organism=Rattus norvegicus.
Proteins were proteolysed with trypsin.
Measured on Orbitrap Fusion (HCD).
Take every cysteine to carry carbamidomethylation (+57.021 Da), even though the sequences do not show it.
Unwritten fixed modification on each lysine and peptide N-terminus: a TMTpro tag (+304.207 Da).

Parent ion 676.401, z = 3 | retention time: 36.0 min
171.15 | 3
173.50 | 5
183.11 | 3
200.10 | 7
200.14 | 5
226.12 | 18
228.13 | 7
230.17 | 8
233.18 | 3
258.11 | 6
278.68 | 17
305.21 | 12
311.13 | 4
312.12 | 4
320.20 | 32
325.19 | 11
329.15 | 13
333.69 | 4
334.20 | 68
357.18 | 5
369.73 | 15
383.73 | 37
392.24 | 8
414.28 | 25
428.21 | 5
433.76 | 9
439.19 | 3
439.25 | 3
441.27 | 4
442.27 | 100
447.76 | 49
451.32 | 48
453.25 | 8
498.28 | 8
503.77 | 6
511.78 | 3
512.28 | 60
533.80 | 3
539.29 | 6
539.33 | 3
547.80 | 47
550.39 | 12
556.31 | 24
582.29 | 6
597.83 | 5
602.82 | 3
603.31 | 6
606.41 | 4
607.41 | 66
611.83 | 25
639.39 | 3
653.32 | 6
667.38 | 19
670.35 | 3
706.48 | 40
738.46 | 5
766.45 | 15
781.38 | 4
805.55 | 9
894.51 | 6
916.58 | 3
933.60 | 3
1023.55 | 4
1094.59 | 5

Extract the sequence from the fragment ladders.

With m/z 676.401 and charge 3+, the precursor has a neutral mass of 2026.181 Da.

y-ion series, C-terminus onward, starting at 19.018 (water plus a proton):
y1 451.32: +432.30 = K(+304.21)
y2 550.39: +99.07 = V
y3 607.41: +57.02 = G
y4 706.48: +99.07 = V
y5 805.55: +99.07 = V
y6 933.60: +128.05 = Q
Delta mass, final y ion to intact peptide (MH+): 1093.59 = a gap, left open

b fragments, read from the N-terminus, starting with one proton (1.007):
b1 442.27: +441.26 = H with the terminal +304.21
b2 539.33: +97.06 = P
b3 667.38: +128.05 = Q
b4 766.45: +99.07 = V
b5 894.51: +128.06 = Q
b6 1023.55: +129.04 = E
b7 1094.59: +71.04 = A

HPQVQEAQVVGVK is the matched peptide, and its calculated mass is 2026.182 Da.

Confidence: near certain
Identified fragments: 200.10 int AQ | 200.14 int QV-CO | 226.12 int PQ | 228.13 int QV | 258.11 int QE | 305.21 whole tag | 311.13 int QEA-H2O | 325.19 b3-H2O++ | 329.15 int QEA | 334.20 b3++ | 357.18 int VQE | 383.73 b4++ | 414.28 a1+ | 428.21 int VQEA | 439.25 b5-NH3++ | 442.27 b1+ | 447.76 b5++ | 451.32 y1+ | 453.25 int PQVQ | 503.77 b6-NH3++ | 512.28 b6++ | 539.29 b7-NH3++ | 539.33 b2+ | 547.80 b7++ | 550.39 y2+ | 582.29 int PQVQE | 602.82 b8-H2O++ | 603.31 b8-NH3++ | 607.41 y3+ | 611.83 b8++ | 639.39 a3+ | 653.32 int PQVQEA | 667.38 b3+ | 706.48 y4+ | 738.46 a4+ | 766.45 b4+ | 805.55 y5+ | 894.51 b5+ | 916.58 y6-NH3+ | 933.60 y6+ | 1023.55 b6+ | 1094.59 b7+